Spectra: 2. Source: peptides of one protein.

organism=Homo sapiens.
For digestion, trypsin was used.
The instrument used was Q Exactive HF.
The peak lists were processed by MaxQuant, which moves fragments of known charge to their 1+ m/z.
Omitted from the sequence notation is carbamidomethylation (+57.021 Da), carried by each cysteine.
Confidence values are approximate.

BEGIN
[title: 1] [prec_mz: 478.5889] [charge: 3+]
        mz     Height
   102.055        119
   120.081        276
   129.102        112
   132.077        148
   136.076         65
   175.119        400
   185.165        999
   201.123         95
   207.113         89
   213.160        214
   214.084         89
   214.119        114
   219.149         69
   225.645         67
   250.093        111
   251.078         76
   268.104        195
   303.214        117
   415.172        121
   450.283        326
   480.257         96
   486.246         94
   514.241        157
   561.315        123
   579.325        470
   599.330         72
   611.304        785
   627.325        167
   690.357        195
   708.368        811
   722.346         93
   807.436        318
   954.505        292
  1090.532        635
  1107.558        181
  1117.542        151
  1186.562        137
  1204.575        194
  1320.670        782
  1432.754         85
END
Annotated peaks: immonium E (102.06); immonium F (120.08); y1 (175.12); a2 (185.17); b2 (213.16); internal VN (214.12); y3++ (225.65); internal NH(+15.99) (268.10); y2 (303.21); internal NH(+15.99)F (415.17); y3 (450.28); b4 (480.26); internal VNH(+15.99)F (514.24); y4-H2O (561.32); y4 (579.33); a5 (599.33); y9++ (611.30); b5 (627.33); y5-H2O (690.36); y5 (708.37); y6 (807.44); y7 (954.51); y8-NH3 (1090.53); y8 (1107.56); y9-NH3 (1204.58); y10 (1320.67)
First choice: LVNH(+15.99)FVEEFKR
Assignment confidence: 90%

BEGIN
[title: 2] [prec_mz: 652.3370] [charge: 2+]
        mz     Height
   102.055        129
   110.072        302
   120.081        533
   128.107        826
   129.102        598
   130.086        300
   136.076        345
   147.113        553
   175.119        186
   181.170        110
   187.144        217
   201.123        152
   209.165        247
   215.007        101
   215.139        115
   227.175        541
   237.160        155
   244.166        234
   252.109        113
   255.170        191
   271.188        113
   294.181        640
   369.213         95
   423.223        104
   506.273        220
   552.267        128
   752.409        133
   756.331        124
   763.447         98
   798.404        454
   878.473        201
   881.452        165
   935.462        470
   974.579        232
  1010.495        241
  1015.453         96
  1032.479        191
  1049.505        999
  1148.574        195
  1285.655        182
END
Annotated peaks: immonium E (102.06); immonium H (110.07); immonium F (120.08); a1 (128.11); y1-H2O (129.10); y1-NH3 (130.09); y1 (147.11); a2 (227.18); b2-H2O (237.16); internal NH (252.11); b2 (255.17); y2 (294.18); b3 (369.21); y3 (423.22); b4 (506.27); y4 (552.27); b6 (752.41); y6 (798.40); b7 (881.45); y7 (935.46); b8 (1010.50); y8-NH3 (1032.48); y8 (1049.51); y9 (1148.57)
First choice: (+42.01)-LVNHFVEEFK
Assignment confidence: 85%

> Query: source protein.
Heat shock 70 kDa protein 1A (HSPA1A, P0DMV8).

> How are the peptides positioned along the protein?
LVNHFVEEFK (237-246), LVNHFVEEFKR (237-247).

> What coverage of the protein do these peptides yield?
They cover 11 of 641 residues (2%).